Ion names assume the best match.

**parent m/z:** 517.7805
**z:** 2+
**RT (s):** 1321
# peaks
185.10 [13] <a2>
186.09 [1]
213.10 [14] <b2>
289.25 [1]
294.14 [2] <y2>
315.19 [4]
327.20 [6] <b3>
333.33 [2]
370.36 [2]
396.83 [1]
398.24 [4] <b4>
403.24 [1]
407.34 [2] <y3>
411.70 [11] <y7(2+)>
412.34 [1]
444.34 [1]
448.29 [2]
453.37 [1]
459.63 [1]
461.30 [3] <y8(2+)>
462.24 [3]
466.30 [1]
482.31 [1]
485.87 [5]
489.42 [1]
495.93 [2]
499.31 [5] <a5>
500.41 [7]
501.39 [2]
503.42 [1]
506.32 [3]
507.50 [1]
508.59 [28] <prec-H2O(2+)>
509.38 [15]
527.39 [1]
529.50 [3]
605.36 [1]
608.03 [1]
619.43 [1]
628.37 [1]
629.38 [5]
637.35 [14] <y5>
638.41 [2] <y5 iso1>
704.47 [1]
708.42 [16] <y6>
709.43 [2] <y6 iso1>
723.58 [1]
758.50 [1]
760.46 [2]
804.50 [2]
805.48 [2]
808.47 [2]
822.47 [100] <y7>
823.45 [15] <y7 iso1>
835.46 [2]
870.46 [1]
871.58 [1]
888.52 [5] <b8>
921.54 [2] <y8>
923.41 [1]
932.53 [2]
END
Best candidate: LVNAETIM(+15.99)K
ID confidence: 99%
Monoisotopic mass: 1033.5478 Da; Error: -1.3 ppm; Share of listed intensity explained: 72%; Bond coverage: 7 of 8; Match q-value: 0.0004; Observed mass: 1033.546 Da

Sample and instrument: Recorded for this sample: run type: fraction series; organism: Methanosaeta and Candidatus Velamenicoccus archaeovorus (enrichment culture); material: cells; medium: methanogenic medium with limonene as carbon source; fraction: gel slice 10. The peptides result from digestion with trypsin. Fragment spectra were generated by CID and measured on LTQ Orbitrap Velos. Expect fragment mass errors of up to 0.5 m/z.